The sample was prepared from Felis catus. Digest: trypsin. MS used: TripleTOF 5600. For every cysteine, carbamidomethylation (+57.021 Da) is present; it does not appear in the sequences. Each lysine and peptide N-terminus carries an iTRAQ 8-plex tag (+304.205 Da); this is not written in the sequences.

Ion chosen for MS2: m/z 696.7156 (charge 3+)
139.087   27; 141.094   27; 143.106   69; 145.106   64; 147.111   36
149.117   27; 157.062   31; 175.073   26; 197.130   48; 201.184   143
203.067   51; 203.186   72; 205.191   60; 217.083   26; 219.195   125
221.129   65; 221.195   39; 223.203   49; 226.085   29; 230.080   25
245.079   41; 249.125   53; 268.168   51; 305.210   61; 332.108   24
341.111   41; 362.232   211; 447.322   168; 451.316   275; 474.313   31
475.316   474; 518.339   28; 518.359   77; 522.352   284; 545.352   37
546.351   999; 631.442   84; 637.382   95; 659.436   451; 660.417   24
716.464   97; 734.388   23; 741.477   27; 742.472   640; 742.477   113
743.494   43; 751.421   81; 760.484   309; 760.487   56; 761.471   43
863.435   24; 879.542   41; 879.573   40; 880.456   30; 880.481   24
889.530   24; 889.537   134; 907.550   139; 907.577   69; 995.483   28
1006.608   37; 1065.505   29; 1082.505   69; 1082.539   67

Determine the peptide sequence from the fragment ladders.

Precursor at m/z 696.7156 and 3+, hence neutral mass 2087.125 Da.

y series, read from the C-terminus, beginning at water plus a proton (19.018):
y1 451.316: +432.298 = K(+304.21)
y2 522.352: +71.036 = A
y3 637.382: +115.030 = D
y4 751.421: +114.039 = N
y5 880.456: +129.035 = E
y6 995.483: +115.027 = D
Gap from the last y ion to MH+: 1092.65 = a gap (residues unknown)

Start at 1.007 (a proton) and follow the b series from the N-terminus:
b1 362.232: +361.225 = G with the terminal +304.21
b2 475.316: +113.084 = L/I
b3 546.351: +71.035 = A
b4 659.436: +113.085 = L/I
b5 760.487: +101.051 = T
b6 907.550: +147.063 = F
b7 1006.608: +99.058 = V

Across the two ladders, b 1006.608 to the complement of y 995.483: 87.05 = S

Calculated mass 2087.136 Da; matched peptide GLAITFVSDENDAK. Telling L from I takes more than these masses.

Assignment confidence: very strong, 99%
What each peak is:
m/z 203.067: internal SD
m/z 305.210: cleaved tag
m/z 332.108: internal SDE
m/z 362.232: b1
m/z 447.322: a2
m/z 451.316: y1
m/z 475.316: b2
m/z 518.359: a3
m/z 522.352: y2
m/z 546.351: b3
m/z 631.442: a4
m/z 637.382: y3
m/z 659.436: b4
m/z 734.388: y4-NH3
m/z 742.477: b5-H2O
m/z 751.421: y4
m/z 760.487: b5
m/z 863.435: y5-NH3
m/z 880.456: y5
m/z 889.537: b6-H2O
m/z 907.550: b6
m/z 995.483: y6
m/z 1006.608: b7